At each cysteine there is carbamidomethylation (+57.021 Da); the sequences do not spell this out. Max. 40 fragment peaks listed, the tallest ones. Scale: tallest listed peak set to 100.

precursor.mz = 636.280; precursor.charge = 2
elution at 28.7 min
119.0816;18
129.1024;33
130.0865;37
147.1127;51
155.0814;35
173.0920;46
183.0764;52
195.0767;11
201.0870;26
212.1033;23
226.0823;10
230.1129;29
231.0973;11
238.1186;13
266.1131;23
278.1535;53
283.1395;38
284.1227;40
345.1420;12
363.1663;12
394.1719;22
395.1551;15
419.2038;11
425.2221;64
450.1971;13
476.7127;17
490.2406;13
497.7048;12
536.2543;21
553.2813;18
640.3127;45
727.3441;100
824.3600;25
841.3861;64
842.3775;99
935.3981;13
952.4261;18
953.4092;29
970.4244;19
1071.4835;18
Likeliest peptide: EATQN(deam)SSQFMK
P(correct): 50%
Lower-ranked matches: EATQ(deam)NSSQFMK - 45%
From protein: TAF6-like RNA polymerase II p300/CBP-associated factor-associated factor 65 kDa subunit 6L (TAF6L, Q9Y6J9) | Location: 46-56 | Organism: Homo sapiens
Assignments (top candidate): {"727.3441": "y6", "842.3775": "y7", "425.2221": "y3", "278.1535": "y2", "183.0764": "b2-H2O", "147.1127": "y1", "173.0920": "a2", "640.3127": "y5", "284.1227": "b3-H2O", "130.0865": "y1-NH3", "129.1024": "y1-H2O", "953.4092": "y8-NH3", "230.1129": "int. TQ", "201.0870": "b2", "824.3600": "y7-H2O", "212.1033": "int. TQ-H2O", "536.2543": "y4-NH3", "970.4244": "y8", "1071.4835": "y9", "553.2813": "y4", "952.4261": "y8-H2O", "476.7127": "y8-H2O^2", "450.1971": "int. SSQF", "345.1420": "int. TQN(deam)", "363.1663": "int. SQF"}

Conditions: The sample originates from Homo sapiens. The digestion used trypsin. The technique used to fragment the peptides was HCD.